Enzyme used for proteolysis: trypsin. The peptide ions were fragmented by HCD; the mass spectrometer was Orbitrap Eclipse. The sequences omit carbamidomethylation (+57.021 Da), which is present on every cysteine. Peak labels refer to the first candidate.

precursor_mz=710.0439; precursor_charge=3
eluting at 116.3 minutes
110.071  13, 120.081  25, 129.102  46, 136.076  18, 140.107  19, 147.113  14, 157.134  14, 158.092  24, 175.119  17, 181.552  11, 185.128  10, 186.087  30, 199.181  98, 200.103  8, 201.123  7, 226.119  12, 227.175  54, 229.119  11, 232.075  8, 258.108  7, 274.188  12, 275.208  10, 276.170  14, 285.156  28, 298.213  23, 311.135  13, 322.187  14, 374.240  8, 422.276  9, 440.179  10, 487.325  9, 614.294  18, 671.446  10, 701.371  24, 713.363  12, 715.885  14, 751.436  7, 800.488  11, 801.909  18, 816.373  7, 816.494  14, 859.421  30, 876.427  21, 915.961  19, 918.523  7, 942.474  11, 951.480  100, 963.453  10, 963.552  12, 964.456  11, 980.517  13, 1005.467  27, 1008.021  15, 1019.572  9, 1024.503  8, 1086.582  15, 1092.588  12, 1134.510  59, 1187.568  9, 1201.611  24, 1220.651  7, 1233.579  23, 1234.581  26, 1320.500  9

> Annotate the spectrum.
147.113 -> y1 +K | 275.208 -> y2 +K | 422.276 -> y3 +F | 751.436 -> y6 +SEI | 1086.582 -> y9 +STF | 1201.611 -> y10 +N[Deamidated] | 715.885 -> y12^2 +TK | 801.909 -> y14^2 +GD | 859.421 -> y15^2 +D | 915.961 -> y16^2 +L | 951.480 -> y17^2 +A | 1008.021 -> y18^2 +I | 227.175 -> b2 +II | 298.213 -> b3 +A | 129.102 -> y1-18 | 942.474 -> y17-18^2 | 199.181 -> a2 | 157.134 -> internal IA-28 | 185.128 -> internal IA | 201.123 -> internal LD-28 | 229.119 -> internal LD | 276.170 -> internal FK | 120.081 -> Imm-F

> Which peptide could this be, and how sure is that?
- IIALDGDTKN[Deamidated]STFSEIFKK (99%)

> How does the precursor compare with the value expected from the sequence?
Calc. m/z 710.0439, error 0.0 ppm.